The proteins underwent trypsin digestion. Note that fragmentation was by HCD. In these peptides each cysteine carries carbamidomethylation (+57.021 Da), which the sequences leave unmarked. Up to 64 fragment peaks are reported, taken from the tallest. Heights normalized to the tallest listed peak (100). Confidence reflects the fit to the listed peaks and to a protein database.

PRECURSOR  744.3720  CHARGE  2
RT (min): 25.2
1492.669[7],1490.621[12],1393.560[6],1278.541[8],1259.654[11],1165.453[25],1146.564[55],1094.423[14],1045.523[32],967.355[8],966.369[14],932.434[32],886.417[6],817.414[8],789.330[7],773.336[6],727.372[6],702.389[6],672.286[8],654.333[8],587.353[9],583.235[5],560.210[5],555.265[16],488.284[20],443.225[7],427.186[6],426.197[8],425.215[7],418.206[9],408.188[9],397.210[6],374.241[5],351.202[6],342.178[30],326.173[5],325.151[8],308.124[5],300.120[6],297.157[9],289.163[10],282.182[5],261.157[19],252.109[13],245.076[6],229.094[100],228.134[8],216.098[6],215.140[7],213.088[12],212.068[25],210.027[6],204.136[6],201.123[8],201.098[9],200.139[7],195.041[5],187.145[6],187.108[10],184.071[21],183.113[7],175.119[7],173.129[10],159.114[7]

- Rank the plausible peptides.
  NNITLDDDVNINK
Confidence: 0.99

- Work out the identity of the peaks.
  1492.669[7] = ?,1490.621[12] = ?,1393.560[6] = ?,1278.541[8] = ?,1259.654[11] = y11,1165.453[25] = ?,1146.564[55] = y10,1094.423[14] = ?,1045.523[32] = y9,967.355[8] = ?,966.369[14] = ?,932.434[32] = y8,886.417[6] = ?,817.414[8] = y7,789.330[7] = ?,773.336[6] = ?,727.372[6] = ?,702.389[6] = ?,672.286[8] = ?,654.333[8] = ?,587.353[9] = y5,583.235[5] = ?,560.210[5] = ?,555.265[16] = ?,488.284[20] = y4,443.225[7] = b4,427.186[6] = ?,426.197[8] = b4-NH3,425.215[7] = b4-H2O,418.206[9] = ?,408.188[9] = ?,397.210[6] = ?,374.241[5] = y3,351.202[6] = ?,342.178[30] = b3,326.173[5] = ?,325.151[8] = b3-NH3,308.124[5] = ?,300.120[6] = ?,297.157[9] = ?,289.163[10] = ?,282.182[5] = ?,261.157[19] = y2,252.109[13] = ?,245.076[6] = ?,229.094[100] = b2,228.134[8] = int NI,216.098[6] = ?,215.140[7] = int IT,213.088[12] = ?,212.068[25] = b2-NH3,210.027[6] = ?,204.136[6] = ?,201.123[8] = ?,201.098[9] = a2,200.139[7] = int NI-CO,195.041[5] = ?,187.145[6] = int IT-CO,187.108[10] = ?,184.071[21] = ?,183.113[7] = ?,175.119[7] = ?,173.129[10] = ?,159.114[7] = ?

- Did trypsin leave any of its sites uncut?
  Zero.

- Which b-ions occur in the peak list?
  b2, b3 and b4.